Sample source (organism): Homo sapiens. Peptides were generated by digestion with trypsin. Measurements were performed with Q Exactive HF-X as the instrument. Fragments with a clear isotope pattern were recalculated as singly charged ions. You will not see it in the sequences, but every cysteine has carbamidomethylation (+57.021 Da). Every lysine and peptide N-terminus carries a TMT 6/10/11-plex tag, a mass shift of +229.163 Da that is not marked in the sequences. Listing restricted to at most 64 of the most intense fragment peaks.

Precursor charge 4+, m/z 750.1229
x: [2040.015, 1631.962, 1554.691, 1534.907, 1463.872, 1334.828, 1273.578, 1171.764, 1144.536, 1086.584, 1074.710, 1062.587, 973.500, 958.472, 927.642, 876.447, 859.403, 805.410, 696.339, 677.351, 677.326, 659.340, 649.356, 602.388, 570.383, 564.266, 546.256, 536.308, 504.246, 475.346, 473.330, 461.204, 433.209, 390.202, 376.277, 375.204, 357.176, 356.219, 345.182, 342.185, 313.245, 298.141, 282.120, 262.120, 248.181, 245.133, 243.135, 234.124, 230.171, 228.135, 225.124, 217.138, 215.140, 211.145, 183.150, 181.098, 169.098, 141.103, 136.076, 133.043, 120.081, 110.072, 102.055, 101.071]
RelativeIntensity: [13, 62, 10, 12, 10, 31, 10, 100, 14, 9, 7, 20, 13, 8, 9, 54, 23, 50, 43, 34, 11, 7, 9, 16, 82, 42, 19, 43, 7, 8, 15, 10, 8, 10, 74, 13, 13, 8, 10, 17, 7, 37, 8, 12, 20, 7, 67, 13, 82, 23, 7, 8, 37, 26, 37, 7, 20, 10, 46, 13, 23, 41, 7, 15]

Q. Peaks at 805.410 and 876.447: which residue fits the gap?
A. Taking the difference yields 71.037, in agreement with alanine (A), residue mass 71.037.

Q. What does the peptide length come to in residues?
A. It has 22 residues.

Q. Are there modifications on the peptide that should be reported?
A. The answer is no.

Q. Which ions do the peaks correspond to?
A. 376.277: y1 +K | 536.308: y2 +C | 696.339: y3 +C | 859.403: y4 +Y | 958.472: y5 +V | 1144.536: y7 +GE | 1273.578: y8 +E | 1554.691: y11 +SGH | 390.202: b1 +C | 564.266: b3 +SS | 677.351: b4 +L | 805.410: b5 +Q | 876.447: b6 +A | 973.500: b7 +P | 1086.584: b8 +I | 2040.015: b17 | 546.256: b3-H2O | 659.340: b4-H2O | 649.356: a4 | 282.120: internal-SGH | 342.185: internal-PIM | 101.071: Q immonium | 102.055: E immonium | 110.072: H immonium | 133.043: C(cam) immonium | 136.076: Y immonium | 230.171: whole tag

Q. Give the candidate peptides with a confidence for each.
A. CSSLQAPIMLLSGHEGEVYCCK
Est. probability: 99%
Could also be: none

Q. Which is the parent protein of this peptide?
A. U5 small nuclear ribonucleoprotein 40 kDa protein (SNRNP40, Q96DI7), residues 52 to 73.

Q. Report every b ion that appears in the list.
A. b1, b3, b4, b5, b6, b7, b8 and b17.

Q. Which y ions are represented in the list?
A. y1, y2, y3, y4, y5, y7, y8 and y11.

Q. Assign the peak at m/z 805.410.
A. The signal at m/z 805.410 corresponds to b5, namely the first 5 residues (CSSLQ), charge 1+.